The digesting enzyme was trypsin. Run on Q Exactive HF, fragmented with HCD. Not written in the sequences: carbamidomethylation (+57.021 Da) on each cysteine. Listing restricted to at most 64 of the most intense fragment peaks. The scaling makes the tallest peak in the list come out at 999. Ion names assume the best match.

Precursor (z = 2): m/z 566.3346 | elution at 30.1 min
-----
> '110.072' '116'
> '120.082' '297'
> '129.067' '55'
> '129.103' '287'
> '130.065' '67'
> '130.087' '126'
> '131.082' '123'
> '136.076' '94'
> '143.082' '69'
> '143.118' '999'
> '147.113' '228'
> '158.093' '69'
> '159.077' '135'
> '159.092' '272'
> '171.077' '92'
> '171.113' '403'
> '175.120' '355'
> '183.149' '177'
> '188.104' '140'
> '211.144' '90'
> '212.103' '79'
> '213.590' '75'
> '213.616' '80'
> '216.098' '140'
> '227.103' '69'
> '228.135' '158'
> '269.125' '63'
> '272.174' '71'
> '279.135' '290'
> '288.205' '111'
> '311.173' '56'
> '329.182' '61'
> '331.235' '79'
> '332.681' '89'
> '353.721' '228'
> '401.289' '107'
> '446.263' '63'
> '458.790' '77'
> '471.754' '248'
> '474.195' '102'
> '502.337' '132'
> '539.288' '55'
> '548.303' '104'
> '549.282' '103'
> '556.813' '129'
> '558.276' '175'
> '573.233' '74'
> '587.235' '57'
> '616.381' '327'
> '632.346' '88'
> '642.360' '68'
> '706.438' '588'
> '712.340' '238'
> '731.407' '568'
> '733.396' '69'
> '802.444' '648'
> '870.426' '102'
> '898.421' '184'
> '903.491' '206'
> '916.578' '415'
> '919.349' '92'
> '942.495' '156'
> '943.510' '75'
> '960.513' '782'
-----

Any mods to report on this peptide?
No, none.

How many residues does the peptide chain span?
A total of 10 residues.

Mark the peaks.
y1 +R	175.120
y2 +L	288.205
y3 +L	401.289
y6 +PAH	706.438
y6^2	353.721
y8 +PL	916.578
y8^2	458.790
b2 +NT	216.098
y1-NH3	158.093
a2	188.104
immonium H	110.072

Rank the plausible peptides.
NTPLPAHLLR
ID confidence: 0.99